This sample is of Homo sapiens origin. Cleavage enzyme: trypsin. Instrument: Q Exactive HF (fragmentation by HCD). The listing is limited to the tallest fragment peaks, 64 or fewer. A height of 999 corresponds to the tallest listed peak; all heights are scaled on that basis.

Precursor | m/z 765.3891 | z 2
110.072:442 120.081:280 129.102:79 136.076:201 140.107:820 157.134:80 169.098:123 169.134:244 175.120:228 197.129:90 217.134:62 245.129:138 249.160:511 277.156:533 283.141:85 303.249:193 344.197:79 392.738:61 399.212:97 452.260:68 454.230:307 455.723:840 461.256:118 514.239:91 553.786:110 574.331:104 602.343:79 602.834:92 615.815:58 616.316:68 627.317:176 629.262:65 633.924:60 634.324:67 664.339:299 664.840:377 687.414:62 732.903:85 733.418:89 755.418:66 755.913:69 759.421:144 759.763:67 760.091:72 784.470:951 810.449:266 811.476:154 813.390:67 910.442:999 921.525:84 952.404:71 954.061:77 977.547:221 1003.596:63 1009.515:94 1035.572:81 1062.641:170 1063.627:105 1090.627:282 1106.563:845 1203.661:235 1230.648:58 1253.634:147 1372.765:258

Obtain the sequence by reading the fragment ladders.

The precursor's neutral mass is 1528.764 Da, given m/z 765.3891 and charge 2+.

y ladder from the C-terminus, baseline water + proton = 19.018:
y1 175.120: +156.102 = R
y3 399.212: +224.092 = tentatively H + S, order unknown
y4 514.239: +115.027 = D
y5 629.262: +115.023 = D
y ion 813.390: +184.128 = tentatively A + L/I, order unknown
y ion 910.442: +97.052 = P
y ion 1009.515: +99.073 = V
y ion 1106.563: +97.048 = P
y ion 1253.634: +147.071 = F
Subtracting the last y ion from MH+: 276.14 = tentatively L/I + Y, order unknown

From these steps alone: [gap 276.14]FPVP[gap 184.128]DD[gap 224.092]R.

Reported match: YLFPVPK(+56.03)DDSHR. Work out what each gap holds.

- YL: calculated 276.147, observed 276.14
- K(+56.03): calculated 184.121, observed 184.128
- SH: calculated 224.091, observed 224.092
Peptide mass: 1528.767 Da (calculated).

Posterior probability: 0.90
Peak labels:
175.12: y1
399.21: y3
514.24: y4
629.26: y5
813.39: y6
910.44: y7
455.72: y7 2+
1009.52: y8
1106.56: y9
553.79: y9 2+
1253.63: y10
627.32: y10 2+
277.16: b2
602.34: b5-H2O
249.16: a2
169.13: internal-PV-CO
197.13: internal-PV
217.13: internal-FP-CO
245.13: internal-FP
344.20: internal-FPV
110.07: imm H
120.08: imm F
136.08: imm Y